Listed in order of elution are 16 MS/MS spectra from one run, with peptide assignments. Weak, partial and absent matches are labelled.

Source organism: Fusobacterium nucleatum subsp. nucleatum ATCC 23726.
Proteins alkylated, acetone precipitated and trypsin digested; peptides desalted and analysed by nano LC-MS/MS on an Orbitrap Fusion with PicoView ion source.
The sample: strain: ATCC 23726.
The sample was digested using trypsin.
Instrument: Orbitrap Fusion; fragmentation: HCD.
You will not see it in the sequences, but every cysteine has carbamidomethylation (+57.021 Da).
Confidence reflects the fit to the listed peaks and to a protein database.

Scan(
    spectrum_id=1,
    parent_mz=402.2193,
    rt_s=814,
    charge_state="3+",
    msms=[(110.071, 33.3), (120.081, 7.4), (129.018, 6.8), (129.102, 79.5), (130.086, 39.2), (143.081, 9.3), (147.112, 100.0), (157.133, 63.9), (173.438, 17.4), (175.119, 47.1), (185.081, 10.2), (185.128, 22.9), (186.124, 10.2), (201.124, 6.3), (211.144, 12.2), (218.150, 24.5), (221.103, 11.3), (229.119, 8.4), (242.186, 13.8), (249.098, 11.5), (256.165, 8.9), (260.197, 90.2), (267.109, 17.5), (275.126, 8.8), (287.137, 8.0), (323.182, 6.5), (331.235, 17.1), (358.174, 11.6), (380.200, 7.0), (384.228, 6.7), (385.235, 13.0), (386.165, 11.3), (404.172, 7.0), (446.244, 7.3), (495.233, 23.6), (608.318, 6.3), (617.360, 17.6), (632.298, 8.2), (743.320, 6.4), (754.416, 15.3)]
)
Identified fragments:
y1	147.112
y2	260.197
y6	617.360
y7	754.416
y8(2+)	446.244
b2	185.128
y1-H2O	129.102
y1-NH3	130.086
y2-H2O	242.186
a2	157.133
int GK	186.124
int DL-CO	201.124
int DL	229.119
int EH-H2O	249.098
int EH	267.109
int HH	275.126
int HGK	323.182
int GKGD	358.174
imm. H	110.071
Peptide candidates:
1) ALEHHGKGDLK - strong, 95%
Modified residues: none
Error: +0.0 ppm
Protein match: Formate--tetrahydrofolate ligase (fhs, Q8RHF4)
Location: 331-341
Protein's organism: Fusobacterium nucleatum

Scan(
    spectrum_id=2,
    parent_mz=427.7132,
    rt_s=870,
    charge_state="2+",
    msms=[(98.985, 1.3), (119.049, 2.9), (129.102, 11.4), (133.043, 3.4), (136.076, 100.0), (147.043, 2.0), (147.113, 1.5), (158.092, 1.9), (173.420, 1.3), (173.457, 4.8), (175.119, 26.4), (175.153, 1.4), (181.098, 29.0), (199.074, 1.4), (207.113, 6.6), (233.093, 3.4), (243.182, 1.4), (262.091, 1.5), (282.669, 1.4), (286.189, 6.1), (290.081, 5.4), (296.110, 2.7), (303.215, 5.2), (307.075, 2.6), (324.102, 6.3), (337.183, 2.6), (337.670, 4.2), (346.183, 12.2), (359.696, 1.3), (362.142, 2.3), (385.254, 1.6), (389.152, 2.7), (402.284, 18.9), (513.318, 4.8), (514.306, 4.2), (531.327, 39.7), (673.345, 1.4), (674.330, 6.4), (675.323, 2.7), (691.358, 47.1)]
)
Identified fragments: none made
Peptide candidates: unknown

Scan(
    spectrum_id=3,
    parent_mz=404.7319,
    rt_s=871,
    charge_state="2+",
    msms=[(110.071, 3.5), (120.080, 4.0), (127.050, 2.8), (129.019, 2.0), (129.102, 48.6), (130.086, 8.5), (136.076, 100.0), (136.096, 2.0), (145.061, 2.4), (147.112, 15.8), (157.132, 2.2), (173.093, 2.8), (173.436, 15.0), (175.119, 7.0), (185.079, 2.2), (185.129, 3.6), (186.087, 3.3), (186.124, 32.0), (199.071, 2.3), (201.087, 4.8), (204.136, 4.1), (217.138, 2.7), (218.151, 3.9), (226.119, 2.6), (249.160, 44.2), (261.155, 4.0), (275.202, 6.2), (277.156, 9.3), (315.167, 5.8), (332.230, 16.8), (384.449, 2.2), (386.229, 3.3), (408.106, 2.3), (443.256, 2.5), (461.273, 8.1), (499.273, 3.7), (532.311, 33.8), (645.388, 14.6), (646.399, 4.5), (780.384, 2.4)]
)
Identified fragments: none made
Peptide candidates: unknown

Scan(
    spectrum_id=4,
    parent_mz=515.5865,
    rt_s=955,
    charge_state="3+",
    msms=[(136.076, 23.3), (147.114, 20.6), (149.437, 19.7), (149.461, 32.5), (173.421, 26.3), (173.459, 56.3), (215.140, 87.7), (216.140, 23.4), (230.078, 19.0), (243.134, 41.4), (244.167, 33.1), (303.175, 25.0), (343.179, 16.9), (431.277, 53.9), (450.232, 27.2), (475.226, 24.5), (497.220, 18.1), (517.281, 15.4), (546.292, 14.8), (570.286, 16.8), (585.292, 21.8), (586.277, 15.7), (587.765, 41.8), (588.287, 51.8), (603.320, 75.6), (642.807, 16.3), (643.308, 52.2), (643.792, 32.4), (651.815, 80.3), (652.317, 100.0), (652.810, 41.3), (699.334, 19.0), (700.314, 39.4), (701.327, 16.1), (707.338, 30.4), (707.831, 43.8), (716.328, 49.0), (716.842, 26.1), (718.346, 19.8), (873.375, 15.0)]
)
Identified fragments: none made
Peptide candidates: none found

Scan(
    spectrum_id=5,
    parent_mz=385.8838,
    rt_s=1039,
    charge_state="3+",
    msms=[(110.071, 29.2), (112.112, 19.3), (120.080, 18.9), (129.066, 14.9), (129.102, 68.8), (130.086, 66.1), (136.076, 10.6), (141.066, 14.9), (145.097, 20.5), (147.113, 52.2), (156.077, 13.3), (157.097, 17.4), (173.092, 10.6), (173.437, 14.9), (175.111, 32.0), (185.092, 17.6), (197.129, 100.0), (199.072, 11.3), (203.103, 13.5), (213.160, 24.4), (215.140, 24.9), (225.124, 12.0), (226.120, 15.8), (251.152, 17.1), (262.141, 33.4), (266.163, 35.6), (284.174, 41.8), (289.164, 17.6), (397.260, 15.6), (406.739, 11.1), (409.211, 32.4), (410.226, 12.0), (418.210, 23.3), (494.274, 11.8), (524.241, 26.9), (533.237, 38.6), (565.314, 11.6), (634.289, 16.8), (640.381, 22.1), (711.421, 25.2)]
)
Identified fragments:
y1	147.113
y2	284.174
y3	397.260
y5	640.381
y6	711.421
y7(2+)	406.739
y1-H2O	129.102
y1-NH3	130.086
y2-H2O	266.163
b2-H2O	225.124
a2	215.140
int DKLH	494.274
imm. H	110.071
Peptide candidates:
1) ELTTADKLHK - very strong, 98%
Modified residues: none
Error: +0.0 ppm
Protein match: ATPase (HMPREF0397_0340, D5RAV5)
Location: 64-73
Protein's organism: Fusobacterium nucleatum

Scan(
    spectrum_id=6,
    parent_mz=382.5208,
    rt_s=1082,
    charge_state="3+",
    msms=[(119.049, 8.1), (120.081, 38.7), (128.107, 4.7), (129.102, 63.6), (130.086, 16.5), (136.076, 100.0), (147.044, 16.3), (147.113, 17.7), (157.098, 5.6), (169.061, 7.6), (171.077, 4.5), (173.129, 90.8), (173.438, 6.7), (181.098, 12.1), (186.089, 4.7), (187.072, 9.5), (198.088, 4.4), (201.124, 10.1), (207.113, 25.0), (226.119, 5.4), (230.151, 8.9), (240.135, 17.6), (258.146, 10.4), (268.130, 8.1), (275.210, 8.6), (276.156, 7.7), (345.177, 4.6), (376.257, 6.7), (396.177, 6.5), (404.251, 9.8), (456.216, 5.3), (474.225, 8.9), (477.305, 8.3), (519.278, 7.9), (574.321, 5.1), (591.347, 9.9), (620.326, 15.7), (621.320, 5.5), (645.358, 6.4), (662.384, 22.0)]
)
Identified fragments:
y1	147.113
y2	276.156
y3	404.251
y4	519.278
y5	620.326
y1-H2O	129.102
y1-NH3	130.086
y2-H2O	258.146
int TDK	345.177
imm. F	120.081
imm. Y	136.076
Peptide candidates:
1) YQSFTDKEK - strong, 95%
Modified residues: none
Error: +0.5 ppm
Protein match: Phosphoribosylamine--glycine ligase (purD, D5RA23)
Location: 120-128
Protein's organism: Fusobacterium nucleatum

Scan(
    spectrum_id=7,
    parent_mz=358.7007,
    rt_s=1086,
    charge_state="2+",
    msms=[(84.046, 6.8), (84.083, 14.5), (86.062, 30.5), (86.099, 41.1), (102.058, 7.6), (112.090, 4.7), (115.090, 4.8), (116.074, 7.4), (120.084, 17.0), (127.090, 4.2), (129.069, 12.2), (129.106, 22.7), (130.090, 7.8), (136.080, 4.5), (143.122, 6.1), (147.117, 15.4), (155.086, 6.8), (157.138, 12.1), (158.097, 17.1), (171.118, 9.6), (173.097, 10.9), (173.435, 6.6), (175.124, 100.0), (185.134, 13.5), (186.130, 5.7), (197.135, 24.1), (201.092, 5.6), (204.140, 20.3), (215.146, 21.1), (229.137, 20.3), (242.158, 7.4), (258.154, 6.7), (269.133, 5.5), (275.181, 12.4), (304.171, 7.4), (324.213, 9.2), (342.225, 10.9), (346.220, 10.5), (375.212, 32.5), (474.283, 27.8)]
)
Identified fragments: none made
Peptide candidates: none found

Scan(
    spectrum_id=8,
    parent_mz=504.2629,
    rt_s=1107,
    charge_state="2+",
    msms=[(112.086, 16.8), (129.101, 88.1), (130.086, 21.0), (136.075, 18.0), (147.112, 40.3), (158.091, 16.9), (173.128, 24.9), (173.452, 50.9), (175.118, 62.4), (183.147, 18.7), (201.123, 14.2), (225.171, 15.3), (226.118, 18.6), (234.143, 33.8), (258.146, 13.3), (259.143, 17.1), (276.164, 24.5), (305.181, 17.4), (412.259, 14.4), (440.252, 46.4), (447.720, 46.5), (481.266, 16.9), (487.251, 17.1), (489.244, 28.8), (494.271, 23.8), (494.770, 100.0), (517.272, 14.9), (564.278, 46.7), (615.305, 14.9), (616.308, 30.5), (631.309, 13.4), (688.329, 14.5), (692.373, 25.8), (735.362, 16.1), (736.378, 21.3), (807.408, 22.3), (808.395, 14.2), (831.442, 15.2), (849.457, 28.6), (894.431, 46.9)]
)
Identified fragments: none made
Peptide candidates: unknown

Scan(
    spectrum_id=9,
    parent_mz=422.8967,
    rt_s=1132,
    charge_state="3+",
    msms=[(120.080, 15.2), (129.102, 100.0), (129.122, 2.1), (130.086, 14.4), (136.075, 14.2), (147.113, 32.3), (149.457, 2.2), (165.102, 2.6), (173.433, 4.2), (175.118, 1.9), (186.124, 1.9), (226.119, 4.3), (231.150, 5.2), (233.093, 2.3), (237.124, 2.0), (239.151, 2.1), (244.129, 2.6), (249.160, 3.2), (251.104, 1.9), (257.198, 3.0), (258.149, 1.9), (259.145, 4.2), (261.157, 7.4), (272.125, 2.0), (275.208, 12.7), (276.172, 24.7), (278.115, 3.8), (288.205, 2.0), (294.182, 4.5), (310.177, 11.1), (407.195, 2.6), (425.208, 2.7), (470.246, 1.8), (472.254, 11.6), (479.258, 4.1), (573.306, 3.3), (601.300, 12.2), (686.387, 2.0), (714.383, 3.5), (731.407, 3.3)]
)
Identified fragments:
y1	147.113
y2	310.177
y3	425.208
b4	472.254
b5	601.300
b6	714.383
b8(2+)	479.258
y1-H2O	129.102
y1-NH3	130.086
y3-H2O	407.195
b2-NH3	239.151
b2-NH3(2+)	120.080
b8-H2O(2+)	470.246
a5	573.306
a6	686.387
imm. Y	136.075
Peptide candidates:
1) VRTDELKDYK - strong, 85%
Modified residues: none
Error: +5.3 ppm
Protein match: 4-hydroxy-3-methylbut-2-enyl diphosphate reductase (ispH, Q8RI52)
Location: 337-346
Protein's organism: Fusobacterium nucleatum

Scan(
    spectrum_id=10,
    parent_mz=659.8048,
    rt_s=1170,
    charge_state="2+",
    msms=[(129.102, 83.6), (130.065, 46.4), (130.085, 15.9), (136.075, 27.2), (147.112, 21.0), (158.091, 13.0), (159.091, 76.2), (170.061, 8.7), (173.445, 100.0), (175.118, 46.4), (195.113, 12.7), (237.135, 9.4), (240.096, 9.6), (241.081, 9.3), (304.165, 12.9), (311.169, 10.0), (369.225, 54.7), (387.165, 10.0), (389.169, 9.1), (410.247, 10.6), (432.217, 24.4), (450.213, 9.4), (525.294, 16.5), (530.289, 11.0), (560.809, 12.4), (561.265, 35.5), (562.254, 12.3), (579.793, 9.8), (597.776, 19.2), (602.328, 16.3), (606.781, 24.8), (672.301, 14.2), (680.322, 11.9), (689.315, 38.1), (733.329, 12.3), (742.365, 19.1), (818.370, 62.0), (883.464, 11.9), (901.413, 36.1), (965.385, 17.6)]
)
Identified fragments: none made
Peptide candidates: no reliable match

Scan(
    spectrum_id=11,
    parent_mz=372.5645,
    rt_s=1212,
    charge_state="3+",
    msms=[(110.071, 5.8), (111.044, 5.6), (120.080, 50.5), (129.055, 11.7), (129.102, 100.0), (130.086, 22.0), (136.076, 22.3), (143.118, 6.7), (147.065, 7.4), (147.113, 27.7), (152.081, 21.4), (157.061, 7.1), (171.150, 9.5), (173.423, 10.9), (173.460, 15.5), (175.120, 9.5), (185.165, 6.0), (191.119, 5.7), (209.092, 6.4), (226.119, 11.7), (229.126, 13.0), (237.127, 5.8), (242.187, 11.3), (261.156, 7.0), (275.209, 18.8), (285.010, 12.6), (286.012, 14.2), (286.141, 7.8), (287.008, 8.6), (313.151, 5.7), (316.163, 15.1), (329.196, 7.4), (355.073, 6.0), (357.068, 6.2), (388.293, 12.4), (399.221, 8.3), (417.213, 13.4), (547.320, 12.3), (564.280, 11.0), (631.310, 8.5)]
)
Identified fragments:
y1	147.113
y2	275.209
y3	388.293
y1-H2O	129.102
y1-NH3	130.086
b3-NH3	313.151
Peptide candidates:
1) SNKLDGIIKK - moderate, 70%

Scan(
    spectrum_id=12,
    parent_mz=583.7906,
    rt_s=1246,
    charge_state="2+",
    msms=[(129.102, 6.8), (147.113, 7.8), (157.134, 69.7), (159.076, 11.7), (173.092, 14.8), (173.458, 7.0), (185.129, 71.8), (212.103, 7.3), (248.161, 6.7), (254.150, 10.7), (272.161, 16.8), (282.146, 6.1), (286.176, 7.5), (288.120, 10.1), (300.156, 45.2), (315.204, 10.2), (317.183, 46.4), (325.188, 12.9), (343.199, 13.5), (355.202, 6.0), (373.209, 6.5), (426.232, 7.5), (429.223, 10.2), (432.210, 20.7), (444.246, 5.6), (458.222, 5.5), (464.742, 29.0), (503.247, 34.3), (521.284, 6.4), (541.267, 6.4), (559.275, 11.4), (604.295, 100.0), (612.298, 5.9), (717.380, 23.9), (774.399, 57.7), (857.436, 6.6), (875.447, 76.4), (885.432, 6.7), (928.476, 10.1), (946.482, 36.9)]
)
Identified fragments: none made
Peptide candidates: no reliable match

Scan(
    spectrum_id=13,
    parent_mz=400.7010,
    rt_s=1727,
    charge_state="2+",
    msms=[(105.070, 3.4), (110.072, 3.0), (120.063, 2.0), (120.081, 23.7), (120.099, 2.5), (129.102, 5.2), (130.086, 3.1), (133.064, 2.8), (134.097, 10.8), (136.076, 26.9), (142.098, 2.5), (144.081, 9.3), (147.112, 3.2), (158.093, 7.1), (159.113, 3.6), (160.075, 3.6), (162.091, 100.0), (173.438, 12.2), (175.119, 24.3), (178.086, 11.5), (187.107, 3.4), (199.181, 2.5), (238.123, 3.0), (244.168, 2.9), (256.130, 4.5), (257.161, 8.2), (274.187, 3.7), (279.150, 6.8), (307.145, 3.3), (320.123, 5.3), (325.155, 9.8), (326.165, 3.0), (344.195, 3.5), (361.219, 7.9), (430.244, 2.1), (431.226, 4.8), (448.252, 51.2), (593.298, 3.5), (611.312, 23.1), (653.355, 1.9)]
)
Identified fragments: none made
Peptide candidates: unassigned

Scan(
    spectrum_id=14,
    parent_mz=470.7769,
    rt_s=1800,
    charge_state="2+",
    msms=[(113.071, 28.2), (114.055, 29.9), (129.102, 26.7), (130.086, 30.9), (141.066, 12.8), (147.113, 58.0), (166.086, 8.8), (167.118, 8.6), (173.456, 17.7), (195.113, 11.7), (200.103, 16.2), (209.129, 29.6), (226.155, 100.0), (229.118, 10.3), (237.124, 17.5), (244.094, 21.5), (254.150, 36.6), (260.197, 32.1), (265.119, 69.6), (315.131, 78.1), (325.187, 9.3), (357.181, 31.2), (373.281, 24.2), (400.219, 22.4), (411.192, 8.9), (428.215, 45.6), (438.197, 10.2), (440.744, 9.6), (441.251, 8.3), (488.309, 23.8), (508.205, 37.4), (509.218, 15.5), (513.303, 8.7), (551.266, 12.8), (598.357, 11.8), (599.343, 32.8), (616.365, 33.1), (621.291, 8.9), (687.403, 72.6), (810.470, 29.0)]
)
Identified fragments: none made
Peptide candidates: no reliable match

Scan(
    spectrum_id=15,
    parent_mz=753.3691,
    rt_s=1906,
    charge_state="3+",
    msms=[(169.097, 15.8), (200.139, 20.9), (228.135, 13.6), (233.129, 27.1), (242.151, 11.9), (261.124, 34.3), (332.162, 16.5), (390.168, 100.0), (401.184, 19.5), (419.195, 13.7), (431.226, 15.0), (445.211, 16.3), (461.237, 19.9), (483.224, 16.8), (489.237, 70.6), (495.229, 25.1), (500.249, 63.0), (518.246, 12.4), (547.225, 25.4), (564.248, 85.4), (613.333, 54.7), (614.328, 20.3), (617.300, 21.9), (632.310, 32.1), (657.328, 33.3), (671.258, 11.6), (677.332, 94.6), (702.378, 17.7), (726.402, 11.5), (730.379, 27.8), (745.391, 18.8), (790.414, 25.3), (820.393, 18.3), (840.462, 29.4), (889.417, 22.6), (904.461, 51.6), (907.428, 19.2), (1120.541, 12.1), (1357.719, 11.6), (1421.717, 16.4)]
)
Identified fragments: none made
Peptide candidates: no reliable match

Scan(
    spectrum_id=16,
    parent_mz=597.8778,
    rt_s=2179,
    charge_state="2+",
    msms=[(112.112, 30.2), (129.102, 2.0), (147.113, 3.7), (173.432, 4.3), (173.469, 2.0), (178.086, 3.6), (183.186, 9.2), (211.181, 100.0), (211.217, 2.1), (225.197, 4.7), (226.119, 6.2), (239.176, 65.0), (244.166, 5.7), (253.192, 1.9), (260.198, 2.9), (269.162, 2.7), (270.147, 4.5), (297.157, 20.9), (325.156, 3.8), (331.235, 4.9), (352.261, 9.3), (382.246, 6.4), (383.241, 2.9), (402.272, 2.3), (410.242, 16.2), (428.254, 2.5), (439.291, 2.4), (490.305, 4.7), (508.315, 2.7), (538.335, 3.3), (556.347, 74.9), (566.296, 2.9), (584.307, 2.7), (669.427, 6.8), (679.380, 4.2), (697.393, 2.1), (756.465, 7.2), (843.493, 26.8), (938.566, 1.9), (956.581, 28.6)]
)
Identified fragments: none made
Peptide candidates: none found